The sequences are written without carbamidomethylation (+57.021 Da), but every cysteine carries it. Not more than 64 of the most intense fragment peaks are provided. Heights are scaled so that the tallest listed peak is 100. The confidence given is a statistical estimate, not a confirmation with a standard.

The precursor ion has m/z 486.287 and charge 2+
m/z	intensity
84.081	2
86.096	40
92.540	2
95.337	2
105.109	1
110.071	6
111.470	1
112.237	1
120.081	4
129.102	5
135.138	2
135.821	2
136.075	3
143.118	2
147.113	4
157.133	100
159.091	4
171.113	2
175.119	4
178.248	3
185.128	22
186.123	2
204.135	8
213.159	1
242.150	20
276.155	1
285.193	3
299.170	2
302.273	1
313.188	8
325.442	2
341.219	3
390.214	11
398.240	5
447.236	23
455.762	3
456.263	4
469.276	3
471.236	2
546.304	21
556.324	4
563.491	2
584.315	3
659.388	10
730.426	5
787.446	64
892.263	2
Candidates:
- AIGAIVGWGK	99%
Modified residues: none
Elemental formula: C46H74N12O11
Calculated monoisotopic mass: 970.5600 Da
Explained intensity: 86%
Backbone bonds with an ion: 8 of 9
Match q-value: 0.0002
Neutral mass: 970.559 Da
Termini: one end was not made by the enzyme
Ion assignments:
- immonium K-17, 84.081
- immonium L/I, 86.096
- y1-18, 129.102
- IG-28 internal, 143.118
- y1, 147.113
- a2, 157.133
- immonium W, 159.091
- IG internal, 171.113
- b2, 185.128
- y2-18, 186.123
- y2, 204.135
- IV internal, 213.159
- b3, 242.150
- a4, 285.193
- b4, 313.188
- GAIV internal, 341.219
- y3, 390.214
- y4, 447.236
- IVGW internal, 456.263
- y5, 546.304
- y6, 659.388
- y7, 730.426
- y8, 787.446

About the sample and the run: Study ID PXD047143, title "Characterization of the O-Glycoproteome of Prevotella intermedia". The sample material stems from Prevotella intermedia ATCC 25611 = DSM 20706. Conditions of this sample: strain: ATCC 25611. Protein digestion was performed with trypsin. Tandem mass spectra were obtained on Orbitrap Fusion Lumos.